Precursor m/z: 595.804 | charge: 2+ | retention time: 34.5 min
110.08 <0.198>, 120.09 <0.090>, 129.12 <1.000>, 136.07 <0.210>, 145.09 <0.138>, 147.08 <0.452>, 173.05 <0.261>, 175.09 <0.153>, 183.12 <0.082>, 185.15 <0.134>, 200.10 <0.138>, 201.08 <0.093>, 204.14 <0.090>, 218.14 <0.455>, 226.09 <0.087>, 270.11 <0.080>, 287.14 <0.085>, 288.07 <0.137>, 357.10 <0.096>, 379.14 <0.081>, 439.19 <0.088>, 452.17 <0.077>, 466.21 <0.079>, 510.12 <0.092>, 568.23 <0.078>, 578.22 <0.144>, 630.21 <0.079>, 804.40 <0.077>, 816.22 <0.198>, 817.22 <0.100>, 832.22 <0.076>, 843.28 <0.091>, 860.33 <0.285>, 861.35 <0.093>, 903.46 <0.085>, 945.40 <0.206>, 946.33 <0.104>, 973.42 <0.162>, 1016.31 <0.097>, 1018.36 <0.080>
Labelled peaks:
147.08	y1 +K
218.14	y2 +A
804.40	y7
903.46	y8 +V
452.17	y8++
173.05	b1 +[Carbamyl]-E
288.07	b2 +D
630.21	b5 +VSR
860.33	b7 +ET
973.42	b8 +I
129.12	y1-H2O
200.10	y2-H2O
270.11	b2-H2O
843.28	b7-NH3
145.09	a1
832.22	a7
945.40	a8
861.35	b7 isotope
Best hit: [Carbamyl]-EDVSRETIAK
Match confidence: 90%
PTMs: carbamylation on the N-terminus
Chemical formula: C48H83N15O20
Share of listed intensity explained: 61%
Backbone bonds with an ion: 7 of 9
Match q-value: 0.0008
Species: Escherichia coli
Measured neutral mass: 1189.593 Da
Order taken from the database: S4-R5, E6-T7

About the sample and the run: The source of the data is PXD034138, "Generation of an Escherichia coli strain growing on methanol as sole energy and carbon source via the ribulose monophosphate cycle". Sample from Escherichia coli. The study compares the proteome of an ancestral methanol-dependent Escherichia coli strain (BW25113 ΔfrmA ΔtpiA expressing mdh, hps and phi) grown on methanol plus pyruvate with that of an evolved synthetic methylotroph grown on methanol alone. Five biological replicate cultures per strain were harvested at mid-exponential phase and analysed by label-free proteomics. Sample conditions: material: cells. Proteins were digested with trypsin. Recorded on Orbitrap Fusion Lumos. Fragment m/z values are accurate only to about 0.5.